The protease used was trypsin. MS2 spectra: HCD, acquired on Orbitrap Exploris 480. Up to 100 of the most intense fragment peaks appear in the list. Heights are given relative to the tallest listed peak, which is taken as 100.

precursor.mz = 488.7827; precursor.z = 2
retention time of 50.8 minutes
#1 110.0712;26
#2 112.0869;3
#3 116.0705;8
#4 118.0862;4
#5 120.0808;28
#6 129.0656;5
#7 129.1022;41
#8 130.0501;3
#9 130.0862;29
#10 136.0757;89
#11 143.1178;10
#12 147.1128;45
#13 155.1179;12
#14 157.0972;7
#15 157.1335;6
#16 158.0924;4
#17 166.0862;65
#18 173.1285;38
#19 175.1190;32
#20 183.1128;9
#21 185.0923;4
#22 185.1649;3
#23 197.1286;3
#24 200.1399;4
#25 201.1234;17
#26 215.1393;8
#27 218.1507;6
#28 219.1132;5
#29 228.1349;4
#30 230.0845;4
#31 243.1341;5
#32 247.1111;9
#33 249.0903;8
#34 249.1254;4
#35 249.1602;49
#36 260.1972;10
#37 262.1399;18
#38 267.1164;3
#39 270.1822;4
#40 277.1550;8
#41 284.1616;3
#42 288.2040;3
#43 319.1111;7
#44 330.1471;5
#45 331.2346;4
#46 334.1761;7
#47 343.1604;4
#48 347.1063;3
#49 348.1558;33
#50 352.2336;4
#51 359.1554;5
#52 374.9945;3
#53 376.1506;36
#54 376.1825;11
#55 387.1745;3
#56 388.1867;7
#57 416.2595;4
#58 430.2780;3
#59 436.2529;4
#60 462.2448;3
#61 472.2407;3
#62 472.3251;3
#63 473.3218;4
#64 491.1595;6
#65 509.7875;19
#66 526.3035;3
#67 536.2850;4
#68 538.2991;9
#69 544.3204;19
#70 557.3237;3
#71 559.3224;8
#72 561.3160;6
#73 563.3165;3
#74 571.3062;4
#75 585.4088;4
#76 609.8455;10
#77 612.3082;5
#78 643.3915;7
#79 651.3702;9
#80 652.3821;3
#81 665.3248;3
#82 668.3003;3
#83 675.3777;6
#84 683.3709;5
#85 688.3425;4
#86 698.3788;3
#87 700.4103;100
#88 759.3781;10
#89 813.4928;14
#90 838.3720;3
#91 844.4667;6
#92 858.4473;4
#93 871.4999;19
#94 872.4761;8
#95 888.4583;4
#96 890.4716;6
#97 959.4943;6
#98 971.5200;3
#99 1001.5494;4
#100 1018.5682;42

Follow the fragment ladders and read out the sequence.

Precursor neutral mass is 975.551 Da (m/z 488.7827, charge state 2+).

y series from the C-terminal end, starting value H2O + H+ (19.018):
y1 175.1190: +156.1012 = R
y2 288.2040: +113.0850 = L/I
y3 416.2595: +128.0555 = Q
y4 544.3204: +128.0609 = Q
y5 643.3915: +99.0711 = V
y6 700.4103: +57.0188 = G
y7 813.4928: +113.0825 = L/I
Between the last y ion and the whole peptide (MH+): 163.07 = Y

b series, N-terminal residue first, counted from a proton (1.007):
b2 277.1550: +276.1477 = possibly L/I + Y
b3 334.1761: +57.0211 = G

The matched sequence, YLGVQQIR, has a theoretical mass of 975.550 Da. The mass differences alone cannot distinguish L from I.

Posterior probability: 0.99
What each peak is: immonium R-NH3 at 112.09, immonium Y at 136.08, y1-NH3 at 158.09, y1 at 175.12, a2 at 249.16, LGV internal at 270.18, b2 at 277.16, y2 at 288.20, b3 at 334.18, y3 at 416.26, y4 at 544.32, y5 at 643.39, y6 at 700.41, y7 at 813.49